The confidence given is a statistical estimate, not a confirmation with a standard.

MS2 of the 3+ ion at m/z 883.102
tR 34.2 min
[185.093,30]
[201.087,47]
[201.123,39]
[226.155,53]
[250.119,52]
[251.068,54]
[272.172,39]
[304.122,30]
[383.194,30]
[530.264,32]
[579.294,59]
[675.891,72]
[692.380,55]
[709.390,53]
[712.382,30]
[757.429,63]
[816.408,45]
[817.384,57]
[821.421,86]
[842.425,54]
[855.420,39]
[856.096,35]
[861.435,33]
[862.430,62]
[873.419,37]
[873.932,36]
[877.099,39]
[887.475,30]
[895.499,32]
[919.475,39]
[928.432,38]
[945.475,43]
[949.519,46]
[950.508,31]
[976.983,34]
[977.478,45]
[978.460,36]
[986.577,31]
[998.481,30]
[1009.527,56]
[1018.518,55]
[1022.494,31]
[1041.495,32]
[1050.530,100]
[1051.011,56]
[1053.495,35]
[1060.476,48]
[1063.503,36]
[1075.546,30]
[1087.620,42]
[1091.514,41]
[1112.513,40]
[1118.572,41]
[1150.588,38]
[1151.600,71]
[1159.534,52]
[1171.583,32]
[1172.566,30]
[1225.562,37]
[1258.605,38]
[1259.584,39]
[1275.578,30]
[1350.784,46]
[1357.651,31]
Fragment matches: 201.09: b2 | 530.26: b5-H2O | 579.29: y5 | 692.38: y6 | 816.41: y22^3 | 821.42: y7 | 855.42: y16^2 | 877.10: p-H2O^3 | 887.48: y17-CH4SO^2 | 919.48: y17^2 | 949.52: y8 | 976.98: y18^2 | 977.48: y18^2 M+1 | 978.46: b18^2 | 1018.52: y19-CH4SO^2 | 1041.50: y19-H2O^2 | 1050.53: y19^2 | 1053.50: b9 | 1063.50: b20^2 | 1087.62: y10-CH4SO | 1150.59: y21^2 | 1151.60: y10
Candidate: EAFSLFDKDGDGTITTKELGTVM(ox)R
Confidence: firm
Lower-ranked matches: n/a
Modified residues: oxidation on M23
Share of listed intensity explained: 37%
Bond coverage: 13 of 23
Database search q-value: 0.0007
Observed mass: 2646.284 Da

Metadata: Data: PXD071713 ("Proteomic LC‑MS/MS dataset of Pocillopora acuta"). The material is from Pocillopora acuta. Digestion was done with trypsin. Instrument: Q Exactive HF, HCD.